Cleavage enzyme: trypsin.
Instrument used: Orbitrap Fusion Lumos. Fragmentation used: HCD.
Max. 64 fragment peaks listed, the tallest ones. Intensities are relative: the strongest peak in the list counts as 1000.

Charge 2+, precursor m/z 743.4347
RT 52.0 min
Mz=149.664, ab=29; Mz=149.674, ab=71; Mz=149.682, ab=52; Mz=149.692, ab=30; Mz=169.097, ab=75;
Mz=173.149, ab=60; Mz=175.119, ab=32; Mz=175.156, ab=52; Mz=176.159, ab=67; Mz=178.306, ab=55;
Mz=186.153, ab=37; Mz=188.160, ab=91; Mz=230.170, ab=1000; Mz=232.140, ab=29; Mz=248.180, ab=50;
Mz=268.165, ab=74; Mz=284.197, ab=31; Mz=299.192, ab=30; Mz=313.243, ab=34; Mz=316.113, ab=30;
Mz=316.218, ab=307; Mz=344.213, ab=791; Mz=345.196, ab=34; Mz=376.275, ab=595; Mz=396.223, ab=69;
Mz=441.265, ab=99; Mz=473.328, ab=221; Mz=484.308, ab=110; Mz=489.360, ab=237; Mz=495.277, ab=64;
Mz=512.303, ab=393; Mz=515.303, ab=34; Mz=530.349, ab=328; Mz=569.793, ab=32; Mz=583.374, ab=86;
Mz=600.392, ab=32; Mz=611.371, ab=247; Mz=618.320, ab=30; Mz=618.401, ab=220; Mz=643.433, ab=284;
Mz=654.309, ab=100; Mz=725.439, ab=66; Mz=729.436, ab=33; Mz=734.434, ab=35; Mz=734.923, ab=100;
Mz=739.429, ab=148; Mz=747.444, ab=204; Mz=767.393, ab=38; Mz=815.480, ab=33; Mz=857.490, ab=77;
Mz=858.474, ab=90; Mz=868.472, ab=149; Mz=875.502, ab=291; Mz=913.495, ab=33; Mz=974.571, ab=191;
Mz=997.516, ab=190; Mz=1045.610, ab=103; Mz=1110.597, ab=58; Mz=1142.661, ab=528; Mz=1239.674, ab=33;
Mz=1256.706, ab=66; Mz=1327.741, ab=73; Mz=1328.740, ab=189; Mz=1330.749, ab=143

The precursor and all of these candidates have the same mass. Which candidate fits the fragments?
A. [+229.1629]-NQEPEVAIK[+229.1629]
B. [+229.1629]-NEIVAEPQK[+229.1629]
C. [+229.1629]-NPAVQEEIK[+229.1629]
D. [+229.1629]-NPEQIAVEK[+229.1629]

The answer is C. Matched b and y ion counts: 6 for A, 4 for B, 16 for C and 6 for D.

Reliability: firm, 99%
What each peak is: 169.097 (int. PA), 230.170 (cleaved tag), 268.165 (int. PAV), 316.218 (a1), 344.213 (b1), 376.275 (y1), 396.223 (int. PAVQ), 441.265 (b2), 484.308 (a3), 489.360 (y2), 495.277 (b3-NH3), 512.303 (b3), 583.374 (a4), 600.392 (y3-H2O), 611.371 (b4), 618.401 (y3), 654.309 (int. PAVQEE), 729.436 (y4-H2O), 734.434 (parent-H2O 2+), 734.923 (parent-NH3 2+), 739.429 (b5), 747.444 (y4), 857.490 (y5-H2O), 858.474 (y5-NH3), 868.472 (b6), 875.502 (y5), 974.571 (y6), 997.516 (b7), 1045.610 (y7), 1110.597 (b8), 1142.661 (y8)